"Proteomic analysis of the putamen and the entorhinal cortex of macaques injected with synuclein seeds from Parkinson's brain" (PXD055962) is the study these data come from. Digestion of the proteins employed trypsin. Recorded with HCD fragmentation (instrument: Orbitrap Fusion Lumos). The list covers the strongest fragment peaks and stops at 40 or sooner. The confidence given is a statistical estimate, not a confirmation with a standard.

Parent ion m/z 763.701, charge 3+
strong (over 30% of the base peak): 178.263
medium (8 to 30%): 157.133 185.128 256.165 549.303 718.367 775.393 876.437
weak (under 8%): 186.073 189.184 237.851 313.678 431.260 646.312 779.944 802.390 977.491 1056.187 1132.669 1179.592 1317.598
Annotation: 431.260 y4, 718.367 y7 +SAE, 775.393 y8 +G, 876.437 y9 +T, 977.491 y10 +T, 185.128 b2 +AL, 256.165 b3 +A, 157.133 a2
Possible identities:
- ALALDPYEEYFTTGSAEGNIK [fairly confident]
PTMs: none | Formula: C103H153N23O36 | Observed mass: 2288.081 Da | Order taken from the database: A1-L2, L4-F11, S15-E17, G18-K21